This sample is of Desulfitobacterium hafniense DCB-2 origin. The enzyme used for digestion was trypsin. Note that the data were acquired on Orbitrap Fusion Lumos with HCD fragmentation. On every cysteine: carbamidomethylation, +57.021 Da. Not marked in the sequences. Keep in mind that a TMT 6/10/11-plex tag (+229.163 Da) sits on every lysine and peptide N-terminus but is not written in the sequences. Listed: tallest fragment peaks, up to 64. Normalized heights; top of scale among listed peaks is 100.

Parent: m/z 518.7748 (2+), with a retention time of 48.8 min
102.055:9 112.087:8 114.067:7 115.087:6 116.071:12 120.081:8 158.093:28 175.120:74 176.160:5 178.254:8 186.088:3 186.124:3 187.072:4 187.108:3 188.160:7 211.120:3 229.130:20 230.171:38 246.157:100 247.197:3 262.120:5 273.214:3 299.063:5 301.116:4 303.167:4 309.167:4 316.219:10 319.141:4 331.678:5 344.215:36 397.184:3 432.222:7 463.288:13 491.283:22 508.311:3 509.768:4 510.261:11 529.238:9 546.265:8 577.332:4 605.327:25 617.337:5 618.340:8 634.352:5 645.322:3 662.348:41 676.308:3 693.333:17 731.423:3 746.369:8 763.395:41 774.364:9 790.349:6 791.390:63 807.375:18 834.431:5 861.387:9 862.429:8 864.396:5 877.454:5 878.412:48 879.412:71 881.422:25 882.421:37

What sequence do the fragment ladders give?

For the precursor at m/z 518.7748 in charge state 2+, the neutral mass is 1035.535 Da.

Reading from the C-terminal end, the y series starts at water plus a proton (19.018):
y1 175.120: +156.102 = R
y2 246.157: +71.037 = A
y? 432.222: +186.065 = a gap, perhaps W, or A + D, or E + G
y? 546.265: +114.043 = N
y? 693.333: +147.068 = F
Last y -> MH+ (whole peptide): 343.21 = N with the terminal +229.16

b series (read from the N-terminus; start 1.007, a proton):
b1 344.215: +343.208 = N with the terminal +229.16
b2 491.283: +147.068 = F
b3 605.327: +114.044 = N
b4 662.348: +57.021 = G
b5 791.390: +129.042 = E
b6 862.429: +71.039 = A
From the final b ion to the whole peptide (MH+ minus water): 156.10 = R

It matches NFNGEAR, which is 1035.530 Da by calculation.

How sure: 99%
Matched peaks: 175.120: y1; 246.157: y2; 432.222: y4; 546.265: y5; 693.333: y6; 344.215: b1; 491.283: b2; 605.327: b3; 662.348: b4; 791.390: b5; 862.429: b6; 158.093: y1-NH3; 229.130: y2-NH3; 529.238: y5-NH3; 676.308: y6-NH3; 645.322: b4-NH3; 774.364: b5-NH3; 316.219: a1; 463.288: a2; 577.332: a3; 634.352: a4; 763.395: a5; 834.431: a6; 509.768: p-H2O²⁺; 510.261: p-NH3²⁺; 187.072: GE internal; 262.120: FN internal; 301.116: NGE internal; 319.141: FNG internal; 102.055: immonium E; 112.087: immonium R-NH3; 120.081: immonium F; 230.171: cleaved tag